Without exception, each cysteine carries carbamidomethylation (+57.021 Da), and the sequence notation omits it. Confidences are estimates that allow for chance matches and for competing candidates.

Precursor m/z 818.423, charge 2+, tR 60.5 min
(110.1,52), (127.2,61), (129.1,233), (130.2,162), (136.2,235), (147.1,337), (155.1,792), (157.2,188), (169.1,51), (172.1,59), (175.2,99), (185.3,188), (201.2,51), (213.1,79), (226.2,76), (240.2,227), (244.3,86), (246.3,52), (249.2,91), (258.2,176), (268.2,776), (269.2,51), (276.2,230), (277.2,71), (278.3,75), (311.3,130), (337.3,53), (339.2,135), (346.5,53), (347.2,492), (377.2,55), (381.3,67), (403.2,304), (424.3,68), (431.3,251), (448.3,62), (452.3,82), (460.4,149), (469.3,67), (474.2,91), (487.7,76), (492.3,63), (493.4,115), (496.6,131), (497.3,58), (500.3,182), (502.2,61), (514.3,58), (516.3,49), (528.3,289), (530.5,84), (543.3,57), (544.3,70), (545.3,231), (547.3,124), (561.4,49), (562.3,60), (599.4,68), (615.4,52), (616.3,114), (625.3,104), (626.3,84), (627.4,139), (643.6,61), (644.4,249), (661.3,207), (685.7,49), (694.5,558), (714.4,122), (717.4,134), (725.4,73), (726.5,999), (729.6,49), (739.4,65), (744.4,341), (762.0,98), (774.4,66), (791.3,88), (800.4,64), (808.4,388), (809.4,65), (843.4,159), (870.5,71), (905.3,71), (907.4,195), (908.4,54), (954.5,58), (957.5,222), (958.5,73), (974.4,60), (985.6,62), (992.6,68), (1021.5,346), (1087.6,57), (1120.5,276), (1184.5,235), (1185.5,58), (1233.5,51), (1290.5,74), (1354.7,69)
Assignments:
- 147.1: y1 +K
- 276.2: y2 +E
- 347.2: y3 +A
- 460.4: y4 +I
- 547.3: y5 +S
- 661.3: y6 +N
- 808.4: y7 +M[Oxidation]
- 907.4: y8 +V
- 1021.5: y9 +N
- 1184.5: y10 +Y
- 1354.7: y12 +GL
- 726.5: y13^2 +P
- 762.0: y14^2 +A
- 185.3: b2 +IA
- 339.2: b4 +PG
- 452.3: b5 +L
- 615.4: b6 +Y
- 129.1: y1-H2O
- 258.2: y2-H2O
- 644.4: y6-NH3
- 791.3: y7-NH3
- 717.4: y13-H2O^2
- 957.5: b9-H2O
- 157.2: a2
- 311.3: a4
- 424.3: a5
- 136.2: imm. Y
- 908.4: y8 M+1
- 1185.5: y10 M+1
Assignment: IAPGLYNVM[Oxidation]NSIAEK
Confidence: near certain, 99%
Runners-up: none
Modified residues: oxidation on M9; Matched intensity: 42%; Backbone bonds with an ion: 14 of 14; Precursor neutral mass: 1634.831 Da; Order taken from the database: none

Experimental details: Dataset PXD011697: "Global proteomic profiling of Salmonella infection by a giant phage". Sample conditions: organism: Salmonella enterica serovar Typhimurium; material: cells; medium: M9CA medium with glucose. The peptides result from digestion with trypsin. What were the spectra measured on? Orbitrap Fusion Lumos. Fragment m/z values are accurate only to about 0.5.